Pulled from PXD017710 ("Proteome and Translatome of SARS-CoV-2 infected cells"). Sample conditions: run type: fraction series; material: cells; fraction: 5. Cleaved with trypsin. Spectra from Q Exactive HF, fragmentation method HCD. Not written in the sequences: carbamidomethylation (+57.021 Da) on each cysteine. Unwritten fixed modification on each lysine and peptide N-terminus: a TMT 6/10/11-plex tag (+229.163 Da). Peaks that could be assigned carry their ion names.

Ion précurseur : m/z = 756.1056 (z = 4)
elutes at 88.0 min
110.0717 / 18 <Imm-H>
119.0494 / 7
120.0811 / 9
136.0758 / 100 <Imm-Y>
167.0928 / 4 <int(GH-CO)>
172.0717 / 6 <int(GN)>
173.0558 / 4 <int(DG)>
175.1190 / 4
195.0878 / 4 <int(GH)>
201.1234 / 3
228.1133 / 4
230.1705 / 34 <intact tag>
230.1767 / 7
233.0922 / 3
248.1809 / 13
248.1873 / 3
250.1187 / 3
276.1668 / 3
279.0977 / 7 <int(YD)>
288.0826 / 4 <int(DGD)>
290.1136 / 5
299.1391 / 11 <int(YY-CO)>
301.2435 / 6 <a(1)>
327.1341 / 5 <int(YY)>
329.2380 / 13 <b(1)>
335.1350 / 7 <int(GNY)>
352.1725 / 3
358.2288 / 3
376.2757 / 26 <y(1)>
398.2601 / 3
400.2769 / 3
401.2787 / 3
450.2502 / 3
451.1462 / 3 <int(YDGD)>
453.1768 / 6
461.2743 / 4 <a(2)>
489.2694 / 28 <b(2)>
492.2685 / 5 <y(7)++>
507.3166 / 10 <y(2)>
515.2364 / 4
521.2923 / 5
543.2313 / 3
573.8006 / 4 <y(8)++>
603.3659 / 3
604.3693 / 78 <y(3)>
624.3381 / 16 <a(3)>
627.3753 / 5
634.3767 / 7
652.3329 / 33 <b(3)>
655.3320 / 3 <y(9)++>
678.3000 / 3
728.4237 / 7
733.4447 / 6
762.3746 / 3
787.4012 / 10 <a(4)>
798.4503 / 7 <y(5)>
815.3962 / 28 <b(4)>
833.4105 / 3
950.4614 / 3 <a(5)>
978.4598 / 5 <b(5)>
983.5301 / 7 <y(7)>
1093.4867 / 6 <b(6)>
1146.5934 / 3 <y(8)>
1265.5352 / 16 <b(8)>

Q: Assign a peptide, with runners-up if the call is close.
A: VCYYYDGDIGNYYYGQGHPMK
Probability: 99%